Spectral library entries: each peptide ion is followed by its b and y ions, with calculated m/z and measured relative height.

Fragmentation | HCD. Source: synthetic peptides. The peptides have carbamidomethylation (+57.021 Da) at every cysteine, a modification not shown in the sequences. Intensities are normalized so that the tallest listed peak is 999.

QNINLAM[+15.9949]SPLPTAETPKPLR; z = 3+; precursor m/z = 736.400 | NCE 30
MZ=175.12, i=86, id=y_1
MZ=243.11, i=63, id=b_2
MZ=288.20, i=16, id=y_2
MZ=305.71, i=43, id=y_5++
MZ=356.19, i=98, id=b_3
MZ=385.26, i=173, id=y_3
MZ=456.27, i=44, id=y_8++
MZ=470.24, i=168, id=b_4
MZ=506.79, i=22, id=y_9++
MZ=555.32, i=999, id=y_10++
MZ=583.32, i=188, id=b_5
MZ=610.40, i=260, id=y_5
MZ=611.86, i=38, id=y_11++
MZ=654.36, i=63, id=b_6
MZ=660.39, i=486, id=y_12++
MZ=703.90, i=492, id=y_13++
MZ=711.45, i=160, id=y_6
MZ=777.42, i=306, id=y_14++
MZ=801.39, i=39, id=b_7
MZ=812.94, i=625, id=y_15++
MZ=840.49, i=125, id=y_7
MZ=869.48, i=125, id=y_16++
MZ=888.42, i=49, id=b_8
MZ=911.53, i=105, id=y_8
MZ=926.50, i=75, id=y_17++
MZ=1012.58, i=60, id=y_9
MZ=1098.56, i=34, id=b_10
MZ=1109.63, i=634, id=y_10
MZ=1222.72, i=39, id=y_11
MZ=1319.77, i=196, id=y_12
MZ=1406.80, i=53, id=y_13

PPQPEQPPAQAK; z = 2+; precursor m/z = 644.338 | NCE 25
MZ=147.11, i=215, id=y_1
MZ=195.11, i=44, id=b_2
MZ=218.15, i=440, id=y_2
MZ=323.17, i=466, id=b_3
MZ=346.21, i=115, id=y_3
MZ=483.26, i=100, id=y_9++
MZ=514.30, i=68, id=y_5
MZ=547.29, i=205, id=y_10++
MZ=549.27, i=182, id=b_5
MZ=595.81, i=946, id=y_11++
MZ=611.35, i=732, id=y_6
MZ=677.33, i=671, id=b_6
MZ=739.41, i=81, id=y_7
MZ=774.38, i=27, id=b_7
MZ=942.47, i=279, id=b_9
MZ=965.51, i=999, id=y_9
MZ=1070.53, i=365, id=b_10
MZ=1093.56, i=103, id=y_10
MZ=1141.56, i=267, id=b_11
MZ=1190.62, i=74, id=y_11

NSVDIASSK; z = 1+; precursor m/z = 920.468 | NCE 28
MZ=321.18, i=422, id=y_3
MZ=392.21, i=974, id=y_4
MZ=416.18, i=999, id=b_4
MZ=505.30, i=862, id=y_5
MZ=529.26, i=348, id=b_5
MZ=620.33, i=517, id=y_6

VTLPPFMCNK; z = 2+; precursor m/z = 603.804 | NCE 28
MZ=147.11, i=18, id=y_1
MZ=201.12, i=131, id=b_2
MZ=261.16, i=14, id=y_2
MZ=314.21, i=8, id=b_3
MZ=398.68, i=50, id=y_6++
MZ=421.19, i=10, id=y_3
MZ=447.20, i=999, id=y_7++
MZ=503.75, i=71, id=y_8++
MZ=552.23, i=18, id=y_4
MZ=699.30, i=19, id=y_5
MZ=796.35, i=199, id=y_6
MZ=893.40, i=644, id=y_7
MZ=1006.48, i=72, id=y_8
MZ=1107.53, i=16, id=y_9

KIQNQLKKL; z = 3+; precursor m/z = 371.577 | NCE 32
MZ=132.10, i=440, id=y_1
MZ=242.19, i=451, id=b_2
MZ=260.20, i=999, id=y_2
MZ=370.24, i=186, id=b_3
MZ=388.29, i=500, id=y_3
MZ=427.27, i=188, id=b_7++
MZ=484.29, i=261, id=b_4
MZ=492.81, i=138, id=y_8++
MZ=501.38, i=185, id=y_4
MZ=725.43, i=114, id=b_6
MZ=743.48, i=280, id=y_6
MZ=853.53, i=130, id=b_7
MZ=871.54, i=259, id=y_7

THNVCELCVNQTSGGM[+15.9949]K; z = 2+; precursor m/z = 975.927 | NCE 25
MZ=239.11, i=999, id=b_2
MZ=353.16, i=385, id=b_3
MZ=452.23, i=533, id=b_4
MZ=612.26, i=191, id=b_5
MZ=724.33, i=159, id=y_7
MZ=838.37, i=194, id=y_8
MZ=854.38, i=378, id=b_7
MZ=1014.41, i=230, id=b_8
MZ=1097.47, i=208, id=y_10
MZ=1113.48, i=272, id=b_9
MZ=1499.63, i=239, id=y_13
MZ=1712.74, i=256, id=y_15

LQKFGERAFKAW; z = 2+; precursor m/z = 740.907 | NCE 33
MZ=205.10, i=419, id=y_1
MZ=242.15, i=848, id=b_2
MZ=276.13, i=332, id=y_2
MZ=370.24, i=71, id=b_3
MZ=404.23, i=219, id=y_3
MZ=454.24, i=12, id=y_7++
MZ=465.76, i=13, id=b_8++
MZ=517.31, i=211, id=b_4
MZ=539.30, i=45, id=b_9++
MZ=551.30, i=44, id=y_4
MZ=556.29, i=43, id=y_9++
MZ=603.34, i=314, id=b_10++
MZ=620.34, i=493, id=y_10++
MZ=622.33, i=25, id=y_5
MZ=638.86, i=668, id=b_11++
MZ=684.36, i=118, id=y_11++
MZ=703.38, i=23, id=b_6
MZ=778.44, i=147, id=y_6
MZ=859.48, i=50, id=b_7
MZ=907.48, i=130, id=y_7
MZ=930.52, i=50, id=b_8
MZ=964.50, i=816, id=y_8
MZ=1077.58, i=130, id=b_9
MZ=1111.57, i=999, id=y_9
MZ=1205.68, i=202, id=b_10
MZ=1239.66, i=768, id=y_10
MZ=1276.72, i=51, id=b_11
MZ=1367.72, i=30, id=y_11

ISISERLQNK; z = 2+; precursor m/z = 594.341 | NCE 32
MZ=147.11, i=221, id=y_1
MZ=201.12, i=552, id=b_2
MZ=261.16, i=297, id=y_2
MZ=389.21, i=44, id=y_3
MZ=394.22, i=12, id=y_6++
MZ=401.24, i=24, id=b_4
MZ=437.74, i=136, id=y_7++
MZ=494.28, i=538, id=y_8++
MZ=502.30, i=51, id=y_4
MZ=521.29, i=11, id=b_9++
MZ=530.28, i=22, id=b_5
MZ=537.80, i=999, id=y_9++
MZ=658.40, i=128, id=y_5
MZ=686.38, i=125, id=b_6
MZ=787.44, i=166, id=y_6
MZ=799.47, i=84, id=b_7
MZ=874.47, i=968, id=y_7
MZ=927.53, i=310, id=b_8
MZ=987.56, i=530, id=y_8
MZ=1041.57, i=217, id=b_9
MZ=1074.59, i=679, id=y_9